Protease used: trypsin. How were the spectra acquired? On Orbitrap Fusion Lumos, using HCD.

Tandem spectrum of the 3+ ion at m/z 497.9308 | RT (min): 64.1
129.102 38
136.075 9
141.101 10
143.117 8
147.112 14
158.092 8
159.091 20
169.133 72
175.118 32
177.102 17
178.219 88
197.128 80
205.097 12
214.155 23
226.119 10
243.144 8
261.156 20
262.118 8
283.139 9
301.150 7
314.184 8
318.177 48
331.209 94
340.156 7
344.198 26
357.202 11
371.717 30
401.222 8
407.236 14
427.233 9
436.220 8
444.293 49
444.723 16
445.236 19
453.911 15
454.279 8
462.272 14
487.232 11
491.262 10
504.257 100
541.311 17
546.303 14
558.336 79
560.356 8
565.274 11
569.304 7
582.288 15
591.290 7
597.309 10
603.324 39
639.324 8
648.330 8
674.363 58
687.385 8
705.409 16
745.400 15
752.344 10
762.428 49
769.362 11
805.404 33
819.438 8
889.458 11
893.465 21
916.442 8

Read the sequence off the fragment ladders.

Precursor: m/z 497.9308; charge: 3+; neutral mass: 1490.771 Da.

Starting from water plus a proton (19.018), the y series reads from the C-terminus:
y1 147.112: +128.094 = K
y2 261.156: +114.044 = N
y3 318.177: +57.021 = G
y4 504.257: +186.080 = W
y5 603.324: +99.067 = V
y6 674.363: +71.039 = A
y7 805.404: +131.041 = M
Gap between the last y ion and the whole peptide (MH+): 686.37 = a stretch of undetermined residues

b series, N-terminal residue first, counted from a proton (1.007):
b2 197.128: +196.121 = a gap that fits P + V (order open)
b3 344.198: +147.070 = F
b4 445.236: +101.038 = T
b? 687.385: +242.149 = a gap that fits K + N (order open)
b? 889.458: +202.073 = a gap that fits A + M, or D + S (order open)

Combined: [196.121 Da]FT[242.149 Da]MAVWGNK. These steps give only the mass of each gap.

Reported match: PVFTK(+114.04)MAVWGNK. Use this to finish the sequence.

196.121 = PV (calculated 196.121)
242.149 = K(+114.04) (calculated 242.138)
Total: 1490.770 Da calculated, 1490.771 Da from the precursor.

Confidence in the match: very strong, 99%
Ion assignments: 147.112: y1+ | 261.156: y2+ | 318.177: y3+ | 504.257: y4+ | 603.324: y5+ | 674.363: y6+ | 805.404: y7+ | 648.330: y10++ | 197.128: b2+ | 344.198: b3+ | 445.236: b4+ | 687.385: b5+ | 889.458: b7+ | 129.102: y1-H2O+ | 243.144: y2-H2O+ | 301.150: y3-NH3+ | 487.232: y4-NH3+ | 639.324: y10-H2O++ | 427.233: b4-H2O+ | 436.220: b7-H2O++ | 169.133: a2+ | 491.262: int. FTK(+114.04) | 159.091: imm. W